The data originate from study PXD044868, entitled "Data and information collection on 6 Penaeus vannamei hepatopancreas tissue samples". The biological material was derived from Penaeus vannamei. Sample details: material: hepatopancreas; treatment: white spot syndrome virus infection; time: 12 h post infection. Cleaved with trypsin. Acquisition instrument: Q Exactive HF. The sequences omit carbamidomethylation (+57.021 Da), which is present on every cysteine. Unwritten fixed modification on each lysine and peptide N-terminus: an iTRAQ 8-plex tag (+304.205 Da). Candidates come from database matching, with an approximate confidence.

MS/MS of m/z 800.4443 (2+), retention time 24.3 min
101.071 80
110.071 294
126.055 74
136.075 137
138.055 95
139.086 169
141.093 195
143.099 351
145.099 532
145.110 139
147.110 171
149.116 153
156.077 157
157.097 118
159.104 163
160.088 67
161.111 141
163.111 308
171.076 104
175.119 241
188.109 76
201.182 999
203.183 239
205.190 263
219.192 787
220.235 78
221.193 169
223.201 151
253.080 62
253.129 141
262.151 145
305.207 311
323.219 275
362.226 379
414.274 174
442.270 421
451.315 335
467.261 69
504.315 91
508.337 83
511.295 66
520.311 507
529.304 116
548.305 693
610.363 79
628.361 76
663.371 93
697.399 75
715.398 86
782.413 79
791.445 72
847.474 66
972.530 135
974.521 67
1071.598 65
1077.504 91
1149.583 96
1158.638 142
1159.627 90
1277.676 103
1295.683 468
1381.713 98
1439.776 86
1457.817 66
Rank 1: HSVSASFEK
Conf.: high, 99%
Mods: only the fixed ones | Theoretical neutral mass: 1598.8878 Da | Share of listed intensity explained: 17% | Backbone bonds with an ion: 5 of 8 | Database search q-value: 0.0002 | Protein: Beta-1,3-glucan binding protein (C7M84_011250, A0A423T1V1) | Taxon: Penaeus vannamei | Order not shown by the fragments: A5-E8
Annotation:
101.071 80 ?
110.071 294 imm(H)
126.055 74 ?
136.075 137 ?
138.055 95 ?
139.086 169 ?
141.093 195 ?
143.099 351 ?
145.099 532 ?
145.110 139 ?
147.110 171 ?
149.116 153 ?
156.077 157 ?
157.097 118 ?
159.104 163 ?
160.088 67 ?
161.111 141 ?
163.111 308 ?
171.076 104 ?
175.119 241 ?
188.109 76 ?
201.182 999 ?
203.183 239 ?
205.190 263 ?
219.192 787 ?
220.235 78 ?
221.193 169 ?
223.201 151 ?
253.080 62 ?
253.129 141 ?
262.151 145 ?
305.207 311 ?
323.219 275 ?
362.226 379 ?
414.274 174 a1
442.270 421 b1
451.315 335 y1
467.261 69 ?
504.315 91 ?
508.337 83 ?
511.295 66 b2-H2O
520.311 507 ?
529.304 116 b2
548.305 693 ?
610.363 79 b3-H2O
628.361 76 ?
663.371 93 ?
697.399 75 b4-H2O
715.398 86 b4
782.413 79 ?
791.445 72 precursor-H2O++
847.474 66 ?
972.530 135 y6
974.521 67 ?
1071.598 65 y7
1077.504 91 ?
1149.583 96 b8
1158.638 142 y8
1159.627 90 ?
1277.676 103 ?
1295.683 468 ?
1381.713 98 ?
1439.776 86 ?
1457.817 66 ?